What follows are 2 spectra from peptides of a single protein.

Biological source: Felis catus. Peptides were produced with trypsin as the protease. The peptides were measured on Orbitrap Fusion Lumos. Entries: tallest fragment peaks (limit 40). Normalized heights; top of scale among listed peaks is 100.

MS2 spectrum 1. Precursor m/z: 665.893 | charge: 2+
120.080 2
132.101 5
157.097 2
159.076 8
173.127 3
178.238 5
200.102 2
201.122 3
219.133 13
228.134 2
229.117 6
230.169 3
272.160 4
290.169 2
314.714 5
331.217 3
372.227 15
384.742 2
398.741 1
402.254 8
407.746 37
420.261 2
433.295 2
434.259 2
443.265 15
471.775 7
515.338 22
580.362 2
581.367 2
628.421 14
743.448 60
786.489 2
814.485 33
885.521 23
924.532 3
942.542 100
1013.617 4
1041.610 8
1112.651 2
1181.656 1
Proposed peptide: (tmt)-TALLDAAGVASL - very strong
What each peak is: 132.101: y(1)+, 157.097: int. GV, 159.076: int. AS, 200.102: int. AAG, 201.122: y(2)-H2O+, 219.133: y(2)+, 228.134: int. AGV, 229.117: int. LD, 230.169: intact tag, 272.160: y(3)-H2O+, 290.169: y(3)+, 331.217: b(1)+, 402.254: b(2)+, 515.338: b(3)+, 628.421: b(4)+, 743.448: b(5)+, 786.489: a(6)+, 814.485: b(6)+, 885.521: b(7)+, 924.532: b(8)-H2O+, 942.542: b(8)+, 1013.617: a(9)+, 1041.610: b(9)+, 1112.651: b(10)+

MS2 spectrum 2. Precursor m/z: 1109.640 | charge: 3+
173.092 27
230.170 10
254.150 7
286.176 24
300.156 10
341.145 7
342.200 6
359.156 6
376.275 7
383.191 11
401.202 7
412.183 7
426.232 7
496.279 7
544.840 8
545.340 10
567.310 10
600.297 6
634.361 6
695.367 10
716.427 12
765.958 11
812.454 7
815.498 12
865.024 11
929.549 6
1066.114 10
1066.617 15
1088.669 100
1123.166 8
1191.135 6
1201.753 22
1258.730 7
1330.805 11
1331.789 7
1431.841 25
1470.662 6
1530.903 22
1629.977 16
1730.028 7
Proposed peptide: TALLDAAGVASLLTTAEVVVTEIPK(tmt)EEK(tmt) - strong
What each peak is: 173.092: b(2)+, 230.170: intact tag, 286.176: b(3)+, 300.156: int. LDA, 342.200: int. LLD, 376.275: y(1)+, 401.202: int. TAEV, 496.279: b(5)-H2O+, 544.840: y(5)++, 545.340: y(5)++ 13C, 567.310: b(6)-H2O+, 634.361: y(3)+, 695.367: b(8)-H2O+, 716.427: y(8)++, 765.958: y(9)++, 812.454: b(9)+, 815.498: y(10)++, 865.024: y(11)++, 929.549: y(12)++, 1066.114: y(15)++, 1066.617: y(15)++ 13C, 1088.669: y(5)+, 1201.753: y(6)+, 1330.805: y(7)+, 1431.841: y(8)+, 1530.903: y(9)+, 1629.977: y(10)+

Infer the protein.
60 kDa heat shock protein, mitochondrial (A0ABI7YC12).

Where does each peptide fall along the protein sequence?
TALLDAAGVASL (517-528), TALLDAAGVASLLTTAEVVVTEIPKEEK (517-544).

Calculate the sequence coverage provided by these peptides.
Sequence coverage: 28/563 residues, 5%.